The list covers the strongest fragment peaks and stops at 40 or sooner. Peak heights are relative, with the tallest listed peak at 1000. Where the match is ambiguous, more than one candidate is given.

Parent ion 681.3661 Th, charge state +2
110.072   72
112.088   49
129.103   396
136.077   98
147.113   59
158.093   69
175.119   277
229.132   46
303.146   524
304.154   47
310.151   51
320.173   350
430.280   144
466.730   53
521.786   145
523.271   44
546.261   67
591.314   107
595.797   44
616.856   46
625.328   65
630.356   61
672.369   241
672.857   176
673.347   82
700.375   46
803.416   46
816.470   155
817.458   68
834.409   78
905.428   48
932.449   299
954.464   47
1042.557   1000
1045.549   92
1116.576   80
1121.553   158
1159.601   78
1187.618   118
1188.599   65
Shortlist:
#1 YRPESVAEIAAR: high, 99%
Mods: none; Elemental formula: C59H96N18O19; Mass error: +5.7 ppm; Intensity explained: 75%; Backbone bonds with an ion: 8 of 11; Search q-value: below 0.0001; Source protein: TldD protein (SAMN02745219_01738, A0A1M6GHM3); Protein positions: 203-214; Precursor neutral mass: 1360.718 Da
Assigned peaks:
110.072   72 <n/a>
112.088   49 <imm(R-NH3)>
129.103   396 <n/a>
136.077   98 <imm(Y)>
147.113   59 <n/a>
158.093   69 <y1-NH3>
175.119   277 <y1>
229.132   46 <y2-NH3>
303.146   524 <b2-NH3>
304.154   47 <n/a>
310.151   51 <n/a>
320.173   350 <b2>
430.280   144 <y4>
466.730   53 <b8++>
521.786   145 <y10++>
523.271   44 <b9++>
546.261   67 <b4>
591.314   107 <y11-NH3++>
595.797   44 <n/a>
616.856   46 <n/a>
625.328   65 <n/a>
630.356   61 <y6>
672.369   241 <parent-H2O++>
672.857   176 <parent-NH3++>
673.347   82 <n/a>
700.375   46 <n/a>
803.416   46 <b7>
816.470   155 <y8>
817.458   68 <n/a>
834.409   78 <n/a>
905.428   48 <n/a>
932.449   299 <b8>
954.464   47 <n/a>
1042.557   1000 <y10>
1045.549   92 <b9>
1116.576   80 <b10>
1121.553   158 <n/a>
1159.601   78 <n/a>
1187.618   118 <b11>
1188.599   65 <n/a>

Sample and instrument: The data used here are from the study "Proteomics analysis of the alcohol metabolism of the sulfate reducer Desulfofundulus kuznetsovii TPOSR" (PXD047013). The sample is from Desulfofundulus sp. TPOSR. The study asks which enzymes a newly isolated thermophilic sulfate reducer uses to oxidise methanol, since its methyl transferase operon is incomplete. Cells were grown with sulfate and methanol, ethanol or lactate as electron donor, in medium with or without cobalt and vitamin B12, and whole-cell proteomes were compared by label-free quantification. Conditions of this sample: strain: TPOSR (DSM 110707); genome: GCF_011393055.1; material: cells; treatment: lactate (20 mM) as electron donor; time: mid-exponential phase. Proteins were proteolysed with trypsin. MS/MS on Orbitrap Exploris 480, fragmentation by HCD.